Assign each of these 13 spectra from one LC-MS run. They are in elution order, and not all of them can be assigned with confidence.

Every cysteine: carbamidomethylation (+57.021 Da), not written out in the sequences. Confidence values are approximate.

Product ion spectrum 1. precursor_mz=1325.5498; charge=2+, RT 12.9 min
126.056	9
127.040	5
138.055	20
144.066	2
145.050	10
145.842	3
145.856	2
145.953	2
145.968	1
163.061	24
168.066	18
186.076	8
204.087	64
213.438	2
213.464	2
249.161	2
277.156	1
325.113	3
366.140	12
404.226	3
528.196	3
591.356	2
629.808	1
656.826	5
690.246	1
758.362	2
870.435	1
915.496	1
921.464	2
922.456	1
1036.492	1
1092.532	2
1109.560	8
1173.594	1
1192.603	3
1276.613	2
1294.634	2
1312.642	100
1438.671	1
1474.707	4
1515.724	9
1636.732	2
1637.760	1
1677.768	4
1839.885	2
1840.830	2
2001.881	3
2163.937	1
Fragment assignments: 138.055: oxonium HexNAc fragment | 144.066: oxonium HexNAc fragment | 168.066: oxonium HexNAc-2H2O | 186.076: oxonium HexNAc-H2O | 204.087: oxonium HexNAc | 249.161: a2 | 277.156: b2 | 366.140: oxonium HexHexNAc | 404.226: y3 | 528.196: oxonium Hex2HexNAc | 656.826: Y1(2+) | 758.362: Y2(2+) | 1109.560: Y0 | 1312.642: Y1 | 1515.724: Y2 | 1677.768: Y3 | 2001.881: Y5
First choice: YIDTN(+1540.53)VTQR
Reliability: very likely, 90%

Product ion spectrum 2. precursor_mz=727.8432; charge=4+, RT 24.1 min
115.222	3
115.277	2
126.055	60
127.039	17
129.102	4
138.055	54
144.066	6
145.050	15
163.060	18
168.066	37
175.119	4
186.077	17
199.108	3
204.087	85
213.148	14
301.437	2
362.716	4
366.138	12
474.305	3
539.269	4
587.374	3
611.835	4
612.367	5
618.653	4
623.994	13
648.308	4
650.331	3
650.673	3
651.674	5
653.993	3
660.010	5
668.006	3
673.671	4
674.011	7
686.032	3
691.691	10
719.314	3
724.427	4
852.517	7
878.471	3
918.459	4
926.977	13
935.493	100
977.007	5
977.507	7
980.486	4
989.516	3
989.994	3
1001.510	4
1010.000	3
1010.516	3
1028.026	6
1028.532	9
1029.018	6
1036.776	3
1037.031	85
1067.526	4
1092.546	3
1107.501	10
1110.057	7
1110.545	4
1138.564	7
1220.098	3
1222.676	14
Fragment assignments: 138.055: oxonium HexNAc fragment | 144.066: oxonium HexNAc fragment | 168.066: oxonium HexNAc-2H2O | 175.119: y1 | 186.077: oxonium HexNAc-H2O | 204.087: oxonium HexNAc | 362.716: y5(2+) | 366.138: oxonium HexHexNAc | 587.374: y4 | 611.835: y10(2+) | 623.994: Y0(3+) | 648.308: b6 | 691.691: Y1(3+) | 724.427: y5 | 852.517: y6 | 878.471: y15(2+) | 935.493: Y0(2+) | 1037.031: Y1(2+) | 1110.057: Y1+Fuc(2+) | 1138.564: Y2(2+) | 1222.676: y10
First choice: N(+1038.38)GSFNKPGTDKHWLLR
Reliability: very likely, 90%

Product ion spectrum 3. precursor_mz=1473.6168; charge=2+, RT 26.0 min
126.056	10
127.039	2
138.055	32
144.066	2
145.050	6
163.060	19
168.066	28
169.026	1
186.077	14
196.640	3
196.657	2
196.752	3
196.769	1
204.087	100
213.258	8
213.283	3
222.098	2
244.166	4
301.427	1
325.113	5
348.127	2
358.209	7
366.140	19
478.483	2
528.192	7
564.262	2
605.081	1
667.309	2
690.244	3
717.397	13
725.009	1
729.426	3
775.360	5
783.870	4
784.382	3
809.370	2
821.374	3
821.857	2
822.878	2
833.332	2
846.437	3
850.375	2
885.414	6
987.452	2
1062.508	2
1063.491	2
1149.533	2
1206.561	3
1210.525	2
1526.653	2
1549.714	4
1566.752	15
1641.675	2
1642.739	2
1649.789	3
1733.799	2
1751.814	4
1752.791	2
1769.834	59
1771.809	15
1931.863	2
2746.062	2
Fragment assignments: 138.055: oxonium HexNAc fragment | 144.066: oxonium HexNAc fragment | 168.066: oxonium HexNAc-2H2O | 186.077: oxonium HexNAc-H2O | 204.087: oxonium HexNAc | 244.166: y2 | 358.209: y3 | 366.140: oxonium HexHexNAc | 528.192: oxonium Hex2HexNAc | 717.397: y6 | 783.870: Y0(2+) | 833.332: b8-NH3 | 846.437: y7 | 885.414: Y1(2+) | 1062.508: y9 | 1149.533: y10 | 1206.561: y11 | 1566.752: Y0 | 1769.834: Y1
First choice: VFN(+1378.48)GSSEEPYVNPK isolated at M+1
Reliability: very likely, 90%

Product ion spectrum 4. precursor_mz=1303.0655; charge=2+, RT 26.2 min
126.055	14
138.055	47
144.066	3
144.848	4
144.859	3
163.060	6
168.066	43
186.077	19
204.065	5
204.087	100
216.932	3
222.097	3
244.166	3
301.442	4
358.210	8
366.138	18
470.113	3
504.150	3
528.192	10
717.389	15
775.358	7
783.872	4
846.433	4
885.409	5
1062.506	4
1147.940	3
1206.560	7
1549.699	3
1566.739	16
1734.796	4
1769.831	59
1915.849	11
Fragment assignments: 138.055: oxonium HexNAc fragment | 144.066: oxonium HexNAc fragment | 168.066: oxonium HexNAc-2H2O | 186.077: oxonium HexNAc-H2O | 204.087: oxonium HexNAc | 244.166: y2 | 358.210: y3 | 366.138: oxonium HexHexNAc | 528.192: oxonium Hex2HexNAc | 717.389: y6 | 783.872: Y0(2+) | 846.433: y7 | 885.409: Y1(2+) | 1062.506: y9 | 1206.560: y11 | 1566.739: Y0 | 1769.831: Y1
First choice: VFNGSSEEPYVNPK carrying about 1038 Da of N-glycan of unsettled composition
Reliability: very likely, 90%

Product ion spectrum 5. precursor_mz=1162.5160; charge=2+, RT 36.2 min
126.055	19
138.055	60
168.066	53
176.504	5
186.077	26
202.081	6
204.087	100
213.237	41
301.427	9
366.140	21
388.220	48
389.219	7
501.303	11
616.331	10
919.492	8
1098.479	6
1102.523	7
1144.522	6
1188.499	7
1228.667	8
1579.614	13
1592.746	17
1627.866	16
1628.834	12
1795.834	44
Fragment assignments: 138.055: oxonium HexNAc fragment | 168.066: oxonium HexNAc-2H2O | 186.077: oxonium HexNAc-H2O | 202.081: b2 | 204.087: oxonium HexNAc | 366.140: oxonium HexHexNAc | 388.220: y4 | 501.303: y5 | 616.331: y6 | 919.492: y9 | 1592.746: Y0 | 1795.834: Y1
First choice: NSAAN(+730.26)DTGFVDIPSGK isolated at M+1
Reliability: very likely, 90%

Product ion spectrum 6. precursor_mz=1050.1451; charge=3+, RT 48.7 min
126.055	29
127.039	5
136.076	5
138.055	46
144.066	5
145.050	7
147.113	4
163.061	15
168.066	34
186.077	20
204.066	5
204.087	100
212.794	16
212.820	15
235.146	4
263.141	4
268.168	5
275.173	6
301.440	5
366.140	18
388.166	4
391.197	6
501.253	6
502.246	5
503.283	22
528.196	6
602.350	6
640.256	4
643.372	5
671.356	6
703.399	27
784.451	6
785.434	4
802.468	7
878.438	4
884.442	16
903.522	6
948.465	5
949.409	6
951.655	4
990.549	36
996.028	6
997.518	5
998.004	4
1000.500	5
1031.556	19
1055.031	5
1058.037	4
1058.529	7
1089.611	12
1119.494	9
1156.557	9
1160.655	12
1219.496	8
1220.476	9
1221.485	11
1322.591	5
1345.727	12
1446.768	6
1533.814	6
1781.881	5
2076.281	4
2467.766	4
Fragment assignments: 138.055: oxonium HexNAc fragment | 144.066: oxonium HexNAc fragment | 147.113: y1 | 168.066: oxonium HexNAc-2H2O | 186.077: oxonium HexNAc-H2O | 204.087: oxonium HexNAc | 275.173: y2 | 366.140: oxonium HexHexNAc | 388.166: int INC | 503.283: y4 | 528.196: oxonium Hex2HexNAc | 602.350: y5 | 703.399: y6 | 784.451: y7-H2O | 785.434: y7-NH3 | 802.468: y7 | 903.522: y8 | 949.409: b9 | 990.549: y9 | 1055.031: Y0(2+) | 1089.611: y10 | 1119.494: b11 | 1156.557: Y1(2+) | 1160.655: y11 | 1345.727: y13 | 1446.768: y14 | 1533.814: y15
First choice: TINCSSTGQAVSTVTVDLQK plus an N-glycan near 1038 Da; its composition is open, taking the precursor as the M+1 isotope peak
Reliability: very likely, 90%

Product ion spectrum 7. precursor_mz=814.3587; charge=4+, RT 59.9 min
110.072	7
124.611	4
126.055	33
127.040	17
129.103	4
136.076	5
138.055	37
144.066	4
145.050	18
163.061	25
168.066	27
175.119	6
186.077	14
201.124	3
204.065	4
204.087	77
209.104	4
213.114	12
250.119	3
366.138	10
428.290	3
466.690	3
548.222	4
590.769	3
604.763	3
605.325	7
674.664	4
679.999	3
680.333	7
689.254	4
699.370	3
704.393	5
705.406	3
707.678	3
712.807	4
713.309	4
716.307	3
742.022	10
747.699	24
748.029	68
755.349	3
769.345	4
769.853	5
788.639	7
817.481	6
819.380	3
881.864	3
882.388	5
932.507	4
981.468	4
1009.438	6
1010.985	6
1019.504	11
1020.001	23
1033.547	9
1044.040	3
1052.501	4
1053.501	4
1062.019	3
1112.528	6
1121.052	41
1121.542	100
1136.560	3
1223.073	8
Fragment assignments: 110.072: H immonium | 136.076: Y immonium | 138.055: oxonium HexNAc fragment | 144.066: oxonium HexNAc fragment | 168.066: oxonium HexNAc-2H2O | 175.119: y1 | 186.077: oxonium HexNAc-H2O | 204.087: oxonium HexNAc | 366.138: oxonium HexHexNAc | 466.690: b8(2+) | 548.222: b9(2+) | 604.763: b10(2+) | 679.999: Y0(3+) | 680.333: Y0(3+) isotope | 689.254: b6 | 712.807: b12(2+) | 713.309: b12(2+) isotope | 747.699: Y1(3+) | 769.345: b13(2+) | 769.853: b13(2+) isotope | 1019.504: Y0(2+) | 1020.001: Y0(2+) isotope | 1121.052: Y1(2+)
First choice: HGDSYEKDYLTDLVLN(+1216.42)R
Reliability: very likely, 90%

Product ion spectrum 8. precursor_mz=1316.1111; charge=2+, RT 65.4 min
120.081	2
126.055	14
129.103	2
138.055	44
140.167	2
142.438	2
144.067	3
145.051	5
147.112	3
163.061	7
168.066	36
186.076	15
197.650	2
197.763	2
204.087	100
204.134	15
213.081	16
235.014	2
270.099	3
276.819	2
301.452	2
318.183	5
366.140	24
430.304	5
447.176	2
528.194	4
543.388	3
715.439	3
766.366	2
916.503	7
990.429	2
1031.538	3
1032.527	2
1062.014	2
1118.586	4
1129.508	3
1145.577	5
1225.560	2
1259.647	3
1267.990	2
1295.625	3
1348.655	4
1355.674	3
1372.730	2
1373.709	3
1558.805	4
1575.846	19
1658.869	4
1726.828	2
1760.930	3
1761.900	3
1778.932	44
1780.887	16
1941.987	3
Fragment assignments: 120.081: F immonium | 129.103: y1-H2O | 138.055: oxonium HexNAc fragment | 144.067: oxonium HexNAc fragment | 147.112: y1 | 168.066: oxonium HexNAc-2H2O | 186.076: oxonium HexNAc-H2O | 204.087: oxonium HexNAc | 204.134: y2 | 318.183: b3 | 366.140: oxonium HexHexNAc | 430.304: y4 | 528.194: oxonium Hex2HexNAc | 543.388: y5 | 715.439: y7 | 916.503: y9 | 1031.538: y10 | 1129.508: b11-NH3 | 1145.577: y11 | 1259.647: b12 | 1355.674: b13-NH3 | 1372.730: b13 | 1575.846: Y0 | 1778.932: Y1
First choice: GIFIN(+1054.37)DSNGDILIGK isolated at M+1
Reliability: very likely, 90%

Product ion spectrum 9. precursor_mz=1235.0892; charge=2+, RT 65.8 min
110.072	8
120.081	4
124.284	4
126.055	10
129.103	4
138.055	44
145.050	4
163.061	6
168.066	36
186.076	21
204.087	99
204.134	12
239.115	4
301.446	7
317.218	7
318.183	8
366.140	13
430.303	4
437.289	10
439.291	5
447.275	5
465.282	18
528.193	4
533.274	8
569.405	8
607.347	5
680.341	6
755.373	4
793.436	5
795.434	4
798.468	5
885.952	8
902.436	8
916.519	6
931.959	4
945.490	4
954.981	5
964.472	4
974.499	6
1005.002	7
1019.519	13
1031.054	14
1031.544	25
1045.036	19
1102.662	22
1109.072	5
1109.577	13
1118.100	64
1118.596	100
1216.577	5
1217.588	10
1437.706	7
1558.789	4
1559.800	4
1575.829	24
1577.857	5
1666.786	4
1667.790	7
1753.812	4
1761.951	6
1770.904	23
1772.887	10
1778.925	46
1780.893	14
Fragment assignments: 120.081: F immonium | 129.103: y1-H2O | 138.055: oxonium HexNAc fragment | 168.066: oxonium HexNAc-2H2O | 186.076: oxonium HexNAc-H2O | 204.087: oxonium HexNAc | 204.134: y2 | 317.218: y3 | 318.183: b3 | 366.140: oxonium HexHexNAc | 430.303: y4 | 528.193: oxonium Hex2HexNAc | 916.519: y9 | 1031.544: y10 | 1575.829: Y0 | 1778.925: Y1
First choice: GIFIN(+892.32)DSNGDILIGK isolated at M+1
Reliability: very likely, 90%

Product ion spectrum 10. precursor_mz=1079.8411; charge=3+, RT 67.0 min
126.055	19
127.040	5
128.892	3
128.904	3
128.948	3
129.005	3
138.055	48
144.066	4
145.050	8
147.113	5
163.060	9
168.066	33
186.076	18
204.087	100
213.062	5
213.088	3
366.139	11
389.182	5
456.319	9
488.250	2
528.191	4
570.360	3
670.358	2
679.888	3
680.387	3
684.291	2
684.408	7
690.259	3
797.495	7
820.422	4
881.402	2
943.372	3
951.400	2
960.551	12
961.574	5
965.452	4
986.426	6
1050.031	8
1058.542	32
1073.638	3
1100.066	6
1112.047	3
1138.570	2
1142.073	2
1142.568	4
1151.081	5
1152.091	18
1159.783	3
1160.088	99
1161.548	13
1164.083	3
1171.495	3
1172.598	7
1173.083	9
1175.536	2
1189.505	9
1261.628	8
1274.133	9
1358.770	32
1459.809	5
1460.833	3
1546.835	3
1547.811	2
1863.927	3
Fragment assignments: 138.055: oxonium HexNAc fragment | 144.066: oxonium HexNAc fragment | 147.113: y1 | 168.066: oxonium HexNAc-2H2O | 186.076: oxonium HexNAc-H2O | 204.087: oxonium HexNAc | 213.088: int DP | 366.139: oxonium HexHexNAc | 456.319: y4 | 528.191: oxonium Hex2HexNAc | 570.360: y5 | 679.888: y12(2+) | 680.387: y12(2+) isotope | 684.408: y6 | 797.495: y7 | 960.551: y8 | 986.426: b9 | 1050.031: y19-NH3(2+) | 1058.542: y19(2+) | 1073.638: y9 | 1172.598: Y0(2+) | 1274.133: Y1(2+) | 1358.770: y12 | 1459.809: y13 | 1546.835: y14
First choice: LDPPCTN(+892.32)STPSTLYLNNPLVK isolated at M+1
Reliability: very likely, 90%

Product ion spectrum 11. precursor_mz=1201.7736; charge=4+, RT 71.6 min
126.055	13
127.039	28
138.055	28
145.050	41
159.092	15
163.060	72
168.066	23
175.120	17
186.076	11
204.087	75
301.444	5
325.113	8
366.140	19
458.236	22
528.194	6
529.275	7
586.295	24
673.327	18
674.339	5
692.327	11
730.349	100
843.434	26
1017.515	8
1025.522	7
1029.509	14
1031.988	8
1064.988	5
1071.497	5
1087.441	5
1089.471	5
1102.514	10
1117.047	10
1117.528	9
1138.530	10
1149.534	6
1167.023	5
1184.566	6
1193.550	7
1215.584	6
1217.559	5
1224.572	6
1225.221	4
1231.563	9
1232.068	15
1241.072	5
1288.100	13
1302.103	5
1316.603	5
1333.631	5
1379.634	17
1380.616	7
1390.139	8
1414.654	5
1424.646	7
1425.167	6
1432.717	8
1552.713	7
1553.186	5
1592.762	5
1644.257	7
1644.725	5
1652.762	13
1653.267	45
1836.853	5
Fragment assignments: none made
First choice: no peptide assigned

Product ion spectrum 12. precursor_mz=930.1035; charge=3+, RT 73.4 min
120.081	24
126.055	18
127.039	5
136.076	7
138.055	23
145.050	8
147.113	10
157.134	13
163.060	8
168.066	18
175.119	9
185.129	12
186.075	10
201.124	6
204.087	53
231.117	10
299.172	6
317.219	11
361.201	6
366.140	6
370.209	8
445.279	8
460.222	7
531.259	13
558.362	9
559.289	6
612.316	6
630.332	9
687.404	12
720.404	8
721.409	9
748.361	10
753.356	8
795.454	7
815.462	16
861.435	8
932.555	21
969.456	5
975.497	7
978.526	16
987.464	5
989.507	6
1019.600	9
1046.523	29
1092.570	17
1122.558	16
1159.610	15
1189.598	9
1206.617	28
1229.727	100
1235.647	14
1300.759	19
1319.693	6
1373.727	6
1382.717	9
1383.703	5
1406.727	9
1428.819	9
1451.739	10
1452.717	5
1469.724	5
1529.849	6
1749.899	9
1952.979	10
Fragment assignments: 136.076: Y immonium | 138.055: oxonium HexNAc fragment | 168.066: oxonium HexNAc-2H2O | 175.119: y1 | 186.075: oxonium HexNAc-H2O | 204.087: oxonium HexNAc | 299.172: int LGQ | 361.201: y2 | 366.140: oxonium HexHexNAc | 460.222: b4-H2O | 748.361: y5 | 861.435: y6 | 989.507: y7 | 1046.523: y8 | 1159.610: y9 | 1373.727: y11 | 1749.899: Y0 | 1952.979: Y1
First choice: VNYTLLGQICNLWR, glycosylated (about 1038 Da of glycan, composition uncertain)
Reliability: very likely, 90%

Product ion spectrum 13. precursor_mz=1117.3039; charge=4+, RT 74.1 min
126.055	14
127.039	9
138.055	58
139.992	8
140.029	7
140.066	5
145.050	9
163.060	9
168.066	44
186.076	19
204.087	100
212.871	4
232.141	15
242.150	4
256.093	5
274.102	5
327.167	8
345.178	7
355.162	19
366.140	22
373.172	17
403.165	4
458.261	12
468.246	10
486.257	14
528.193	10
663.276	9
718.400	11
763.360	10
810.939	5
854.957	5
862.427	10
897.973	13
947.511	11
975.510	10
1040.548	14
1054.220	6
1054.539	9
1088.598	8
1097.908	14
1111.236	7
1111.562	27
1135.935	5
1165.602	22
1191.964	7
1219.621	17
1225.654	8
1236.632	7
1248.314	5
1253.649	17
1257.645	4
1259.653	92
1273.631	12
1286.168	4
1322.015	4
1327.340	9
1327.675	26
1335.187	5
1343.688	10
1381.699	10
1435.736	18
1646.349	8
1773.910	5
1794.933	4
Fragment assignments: 138.055: oxonium HexNAc fragment | 168.066: oxonium HexNAc-2H2O | 186.076: oxonium HexNAc-H2O | 204.087: oxonium HexNAc | 232.141: y2 | 256.093: b3-H2O | 274.102: b3 | 327.167: int PTQ | 345.178: a4 | 355.162: b4-H2O | 366.140: oxonium HexHexNAc | 373.172: b4 | 458.261: a5 | 468.246: b5-H2O | 486.257: b5 | 528.193: oxonium Hex2HexNAc | 718.400: y13(2+) | 763.360: y7 | 810.939: y15(2+) | 862.427: y8 | 897.973: y17(2+) | 947.511: y18(2+) | 975.510: y9 | 1040.548: y19(2+) | 1088.598: y10 | 1191.964: Y0(3+) | 1225.654: y11 | 1259.653: Y1(3+) | 1327.340: Y2(3+) | 1327.675: Y2(3+) isotope | 1381.699: b13 | 1794.933: y17
First choice: EGSVIPTQRPN(+892.32)TTLWVSSGQPLHLIVSLSEDGR
Reliability: very likely, 90%

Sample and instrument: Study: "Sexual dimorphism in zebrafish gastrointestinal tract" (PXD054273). The sample was prepared from Danio rerio. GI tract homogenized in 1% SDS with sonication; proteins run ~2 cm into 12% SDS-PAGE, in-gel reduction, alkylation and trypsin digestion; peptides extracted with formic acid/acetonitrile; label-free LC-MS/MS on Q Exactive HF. Recorded for this sample: material: gastrointestinal tract. enzyme=trypsin. Spectra were acquired by HCD fragmentation; the instrument was Q Exactive HF.